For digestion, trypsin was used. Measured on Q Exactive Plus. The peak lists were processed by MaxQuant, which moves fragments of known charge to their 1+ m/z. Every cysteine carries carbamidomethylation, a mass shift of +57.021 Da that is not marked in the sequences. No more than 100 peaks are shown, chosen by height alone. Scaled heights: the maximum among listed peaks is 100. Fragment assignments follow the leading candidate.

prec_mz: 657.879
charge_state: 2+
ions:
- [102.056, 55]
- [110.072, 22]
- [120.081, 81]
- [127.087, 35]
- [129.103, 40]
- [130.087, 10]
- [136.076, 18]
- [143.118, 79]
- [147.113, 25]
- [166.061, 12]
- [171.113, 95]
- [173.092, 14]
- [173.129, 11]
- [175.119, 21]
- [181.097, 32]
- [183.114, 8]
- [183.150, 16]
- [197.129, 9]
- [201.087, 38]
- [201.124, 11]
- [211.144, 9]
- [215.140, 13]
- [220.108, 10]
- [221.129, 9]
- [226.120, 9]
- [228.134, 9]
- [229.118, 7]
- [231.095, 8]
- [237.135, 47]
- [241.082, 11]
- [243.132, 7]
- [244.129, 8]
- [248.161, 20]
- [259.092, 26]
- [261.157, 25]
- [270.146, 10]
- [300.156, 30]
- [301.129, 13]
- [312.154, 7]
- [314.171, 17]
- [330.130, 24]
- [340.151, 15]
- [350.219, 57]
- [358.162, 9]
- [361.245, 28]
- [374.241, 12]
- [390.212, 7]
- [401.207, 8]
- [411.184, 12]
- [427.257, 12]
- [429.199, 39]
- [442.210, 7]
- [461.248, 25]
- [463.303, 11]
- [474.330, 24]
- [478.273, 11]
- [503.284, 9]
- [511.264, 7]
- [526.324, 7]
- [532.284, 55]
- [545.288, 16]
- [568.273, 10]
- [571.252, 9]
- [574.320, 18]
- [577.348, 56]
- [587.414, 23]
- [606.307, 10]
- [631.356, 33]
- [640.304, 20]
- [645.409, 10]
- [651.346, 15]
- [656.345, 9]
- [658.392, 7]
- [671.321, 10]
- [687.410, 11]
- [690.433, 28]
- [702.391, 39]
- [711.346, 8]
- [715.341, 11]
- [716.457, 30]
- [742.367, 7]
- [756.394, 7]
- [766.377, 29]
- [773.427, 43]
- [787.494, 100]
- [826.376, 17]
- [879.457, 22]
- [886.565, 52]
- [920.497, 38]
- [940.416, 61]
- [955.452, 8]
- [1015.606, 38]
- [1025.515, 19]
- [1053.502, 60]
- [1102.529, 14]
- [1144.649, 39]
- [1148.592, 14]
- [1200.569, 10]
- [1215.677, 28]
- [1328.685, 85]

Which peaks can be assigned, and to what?
147.11 y_1 +K, 248.16 y_2 +T, 361.25 y_3 +L, 474.33 y_4 +L, 587.41 y_5 +L, 716.46 y_6 +E, 787.49 y_7 +A, 886.57 y_8 +V, 1015.61 y_9 +E, 1144.65 y_10 +E, 1215.68 y_11 +A, 171.11 b_2 +VA, 300.16 b_3 +E, 429.20 b_4 +E, 129.10 y_1-H2O, 130.09 y_1-NH3, 350.22 y_6-NH3++, 411.18 b_4-H2O, 143.12 a_2, 401.21 a_4, 314.17 internal-AEL, 330.13 internal-AEE, 340.15 internal-EEV-H2O, 358.16 internal-EEV, 427.26 internal-AELL, 102.06 Imm-E

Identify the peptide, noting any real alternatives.
VAEEVAELLLTK
Assignment confidence: 99%

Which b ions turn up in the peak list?
b2, b3 and b4.